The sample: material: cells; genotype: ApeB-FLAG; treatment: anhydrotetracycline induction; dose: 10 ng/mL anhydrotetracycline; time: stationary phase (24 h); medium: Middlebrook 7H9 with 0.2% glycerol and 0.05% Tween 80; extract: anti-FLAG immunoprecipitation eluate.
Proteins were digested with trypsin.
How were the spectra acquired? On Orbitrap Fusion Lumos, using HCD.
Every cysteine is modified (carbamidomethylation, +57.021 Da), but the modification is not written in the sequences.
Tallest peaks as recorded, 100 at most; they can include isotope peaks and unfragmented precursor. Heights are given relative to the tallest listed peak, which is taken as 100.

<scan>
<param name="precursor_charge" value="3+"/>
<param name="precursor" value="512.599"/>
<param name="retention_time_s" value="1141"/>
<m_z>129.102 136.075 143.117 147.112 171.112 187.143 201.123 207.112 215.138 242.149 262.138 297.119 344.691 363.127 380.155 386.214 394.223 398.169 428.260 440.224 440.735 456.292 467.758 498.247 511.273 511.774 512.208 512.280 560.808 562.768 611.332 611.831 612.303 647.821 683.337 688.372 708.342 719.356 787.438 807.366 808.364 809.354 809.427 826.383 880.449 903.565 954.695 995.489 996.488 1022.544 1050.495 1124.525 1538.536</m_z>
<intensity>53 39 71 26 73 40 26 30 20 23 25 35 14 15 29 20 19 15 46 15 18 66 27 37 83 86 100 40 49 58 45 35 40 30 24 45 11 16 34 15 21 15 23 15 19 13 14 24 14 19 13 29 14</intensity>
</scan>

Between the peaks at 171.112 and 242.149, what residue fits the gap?
The interval measures 71.037 and matches alanine (A), residue mass 71.037.

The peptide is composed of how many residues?
Length: 15 residues.

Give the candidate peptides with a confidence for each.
{"VAAAVEDASEHPIAR": 0.99}

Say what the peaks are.
| m/z | ion |
|---|---|
| 456.29 | y4 |
| 809.43 | y7 |
| 440.74 | y8^2 |
| 995.49 | y9 |
| 498.25 | y9^2 |
| 1124.53 | y10 |
| 562.77 | y10^2 |
| 612.30 | y11^2 |
| 647.82 | y12^2 |
| 683.34 | y13^2 |
| 171.11 | b2 |
| 242.15 | b3 |
| 143.12 | a2 |
| 996.49 | y9 isotope |

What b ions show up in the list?
b2 and b3.